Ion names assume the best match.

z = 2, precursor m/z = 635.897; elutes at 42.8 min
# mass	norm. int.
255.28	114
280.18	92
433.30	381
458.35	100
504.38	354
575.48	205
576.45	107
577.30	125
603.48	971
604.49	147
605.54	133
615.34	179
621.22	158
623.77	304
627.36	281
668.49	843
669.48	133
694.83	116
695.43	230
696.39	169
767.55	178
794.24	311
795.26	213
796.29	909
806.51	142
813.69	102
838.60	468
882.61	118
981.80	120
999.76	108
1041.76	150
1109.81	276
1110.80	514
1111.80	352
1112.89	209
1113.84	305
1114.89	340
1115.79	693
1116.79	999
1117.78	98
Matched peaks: 255.28 y2-NH3, 433.30 b1, 458.35 y4, 504.38 b2, 575.48 a3, 603.48 b3, 604.49 b3 13C, 668.49 y6, 669.48 y6 13C, 767.55 y7, 813.69 b5, 838.60 y8, 882.61 b6-H2O, 999.76 b7
Call: (+304.21)-QAVPISVPR
Estimated probability: 99%
Molecular formula: C51[13C]7H100N14[15N]2O15
Monoisotopic mass: 1269.7730 Da
Intensity explained: 36%
Bonds covered: 5 of 8
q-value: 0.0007
Protein: Sorting nexin-27 (SNX27, Q96L92)
Position in protein: 161-169
Order not shown by the fragments: P4-I5, S6-V7, P8-R9

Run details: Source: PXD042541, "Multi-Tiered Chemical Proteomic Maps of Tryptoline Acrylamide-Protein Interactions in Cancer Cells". The sample was sourced from Homo sapiens. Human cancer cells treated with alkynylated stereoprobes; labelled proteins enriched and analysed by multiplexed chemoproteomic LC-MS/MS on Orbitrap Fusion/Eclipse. The sample: strain: Ramos; material: cells. The digesting enzyme was trypsin. Fragmentation was done with CID. Fragment m/z values are accurate only to about 0.5.